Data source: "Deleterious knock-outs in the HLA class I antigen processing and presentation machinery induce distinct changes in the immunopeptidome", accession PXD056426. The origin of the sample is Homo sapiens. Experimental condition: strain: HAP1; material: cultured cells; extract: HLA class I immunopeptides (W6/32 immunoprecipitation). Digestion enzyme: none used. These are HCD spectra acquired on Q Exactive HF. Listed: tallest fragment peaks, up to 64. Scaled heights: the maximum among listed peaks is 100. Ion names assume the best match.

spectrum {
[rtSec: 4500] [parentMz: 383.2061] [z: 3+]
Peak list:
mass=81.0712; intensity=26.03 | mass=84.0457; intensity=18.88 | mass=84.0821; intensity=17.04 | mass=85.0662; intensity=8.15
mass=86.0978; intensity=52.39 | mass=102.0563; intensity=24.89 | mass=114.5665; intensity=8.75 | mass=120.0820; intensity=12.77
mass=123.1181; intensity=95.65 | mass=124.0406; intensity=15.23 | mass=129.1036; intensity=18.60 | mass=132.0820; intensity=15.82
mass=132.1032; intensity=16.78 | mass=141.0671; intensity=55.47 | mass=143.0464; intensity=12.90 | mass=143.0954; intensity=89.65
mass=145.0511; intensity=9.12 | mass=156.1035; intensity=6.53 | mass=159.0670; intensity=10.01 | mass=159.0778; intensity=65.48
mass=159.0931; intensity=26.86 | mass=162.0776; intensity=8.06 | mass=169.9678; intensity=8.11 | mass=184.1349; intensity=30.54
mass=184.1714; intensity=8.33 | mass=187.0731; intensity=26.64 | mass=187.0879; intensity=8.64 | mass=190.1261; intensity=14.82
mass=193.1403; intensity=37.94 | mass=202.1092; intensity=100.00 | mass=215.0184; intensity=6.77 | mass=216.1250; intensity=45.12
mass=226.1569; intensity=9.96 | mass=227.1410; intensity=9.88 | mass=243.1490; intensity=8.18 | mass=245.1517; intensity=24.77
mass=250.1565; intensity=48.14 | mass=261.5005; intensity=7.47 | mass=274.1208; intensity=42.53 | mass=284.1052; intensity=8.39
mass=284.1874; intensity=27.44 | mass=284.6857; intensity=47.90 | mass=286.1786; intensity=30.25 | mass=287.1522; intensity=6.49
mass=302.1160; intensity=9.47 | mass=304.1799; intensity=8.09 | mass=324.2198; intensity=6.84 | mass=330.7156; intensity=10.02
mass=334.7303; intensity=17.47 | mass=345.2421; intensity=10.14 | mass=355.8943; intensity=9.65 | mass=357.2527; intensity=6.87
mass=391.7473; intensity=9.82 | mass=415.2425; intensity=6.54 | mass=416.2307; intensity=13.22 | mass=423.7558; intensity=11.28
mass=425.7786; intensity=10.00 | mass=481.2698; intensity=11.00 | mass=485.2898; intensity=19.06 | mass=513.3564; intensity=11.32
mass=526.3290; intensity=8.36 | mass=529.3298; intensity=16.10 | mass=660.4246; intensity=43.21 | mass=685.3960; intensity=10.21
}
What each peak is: 132.10 y1 +L | 357.25 y3 +PK | 513.36 y4 +R | 660.42 y5 +F | 330.72 y5++ | 423.76 y6++ +W | 481.27 y7++ +D | 187.07 b2 +GE | 415.24 y6-NH3++ | 159.08 a2 | 529.33 internal FRPK | 84.05 Imm-E-H2O | 84.08 Imm-K-NH3 | 86.10 Imm-L/I | 102.06 Imm-E | 120.08 Imm-F | 159.09 Imm-W
Ranked matches:
#1 GEDWFRPKL (very high)
Modifications: none; Elemental formula: C54H78N14O14; Explained intensity: 27%; Backbone bonds with an ion: 6 of 8; Order not fixed by the main ion series: G1-E2, P7-K8